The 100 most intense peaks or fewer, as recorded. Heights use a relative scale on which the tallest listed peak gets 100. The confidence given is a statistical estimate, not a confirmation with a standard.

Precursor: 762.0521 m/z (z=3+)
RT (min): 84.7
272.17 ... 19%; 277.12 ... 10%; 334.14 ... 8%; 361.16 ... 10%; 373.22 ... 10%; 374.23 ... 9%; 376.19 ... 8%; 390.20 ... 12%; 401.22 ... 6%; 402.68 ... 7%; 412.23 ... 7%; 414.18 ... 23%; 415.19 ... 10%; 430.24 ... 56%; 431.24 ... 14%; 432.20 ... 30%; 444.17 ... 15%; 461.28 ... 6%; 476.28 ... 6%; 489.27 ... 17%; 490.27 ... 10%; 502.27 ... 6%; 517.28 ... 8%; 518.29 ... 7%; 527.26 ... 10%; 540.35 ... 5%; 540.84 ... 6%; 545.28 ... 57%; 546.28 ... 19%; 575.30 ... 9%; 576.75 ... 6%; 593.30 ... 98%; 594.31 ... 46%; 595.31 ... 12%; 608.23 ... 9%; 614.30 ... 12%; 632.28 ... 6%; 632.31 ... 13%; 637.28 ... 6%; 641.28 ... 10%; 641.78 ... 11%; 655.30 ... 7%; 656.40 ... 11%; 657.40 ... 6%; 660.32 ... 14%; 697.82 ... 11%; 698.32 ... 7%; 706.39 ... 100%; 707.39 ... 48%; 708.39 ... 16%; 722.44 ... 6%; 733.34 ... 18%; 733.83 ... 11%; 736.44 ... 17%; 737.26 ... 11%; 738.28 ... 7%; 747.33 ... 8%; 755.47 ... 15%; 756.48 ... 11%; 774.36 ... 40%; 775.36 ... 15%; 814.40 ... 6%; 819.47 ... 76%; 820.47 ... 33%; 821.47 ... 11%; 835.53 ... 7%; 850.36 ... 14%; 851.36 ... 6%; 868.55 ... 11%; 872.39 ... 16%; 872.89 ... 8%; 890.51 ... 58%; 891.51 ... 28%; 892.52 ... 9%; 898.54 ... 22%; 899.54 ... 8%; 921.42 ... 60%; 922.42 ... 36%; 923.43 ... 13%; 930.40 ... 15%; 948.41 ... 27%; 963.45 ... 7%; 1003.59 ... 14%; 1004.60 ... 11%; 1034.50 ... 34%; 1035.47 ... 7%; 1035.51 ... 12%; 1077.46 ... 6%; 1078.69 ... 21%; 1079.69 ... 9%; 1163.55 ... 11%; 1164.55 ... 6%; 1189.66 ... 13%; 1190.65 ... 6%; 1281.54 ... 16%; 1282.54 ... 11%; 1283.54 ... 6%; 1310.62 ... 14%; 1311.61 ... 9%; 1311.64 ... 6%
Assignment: C(+57.02)VTAISDGGSFGELALIYGTPR
Conf.: 99%
Chemical formula: C100H158N26O33S
Theoretical neutral mass: 2283.1205 Da
Cleavages seen: 15 of 21
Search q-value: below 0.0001
Order not fixed by the main ion series: C1-T3, G8-S10, G12-E13, P21-R22
Interpreted peaks: 272.17 is y2 +PR, 373.22 is y3 +T, 430.24 is y4 +G, 593.30 is y5 +Y, 706.39 is y6 +I, 819.47 is y7 +L, 890.51 is y8 +A, 1003.59 is y9 +L, 1189.66 is y11 +GE, 361.16 is b3 +C(+57.02)VT, 432.20 is b4 +A, 545.28 is b5 +I, 632.31 is b6 +S, 747.33 is b7 +D, 948.41 is b10 +GGS, 1281.54 is b13 +FGE, 412.23 is y4-H2O, 575.30 is y5-H2O, 414.18 is b4-H2O, 527.26 is b5-H2O, 614.30 is b6-H2O, 930.40 is b10-H2O, 1077.46 is b11-H2O, 517.28 is a5, 461.28 is int. ALIY, 415.19 is b4-H2O isotope, 431.24 is y4 isotope, 546.28 is b5 isotope, 594.31 is y5 isotope, 595.31 is y5 2nd isotope, 707.39 is y6 isotope, 820.47 is y7 isotope, 821.47 is y7 2nd isotope, 891.51 is y8 isotope, 892.52 is y8 2nd isotope, 1004.60 is y9 isotope, 1282.54 is b13 isotope, 1283.54 is b13 2nd isotope

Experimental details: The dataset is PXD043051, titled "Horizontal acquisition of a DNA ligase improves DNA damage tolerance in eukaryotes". Biological source: Adineta vaga. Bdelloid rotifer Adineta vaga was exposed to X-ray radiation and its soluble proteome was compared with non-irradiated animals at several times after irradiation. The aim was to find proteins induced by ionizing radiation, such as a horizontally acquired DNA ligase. The digestion used trypsin. The measurements were made on timsTOF Pro.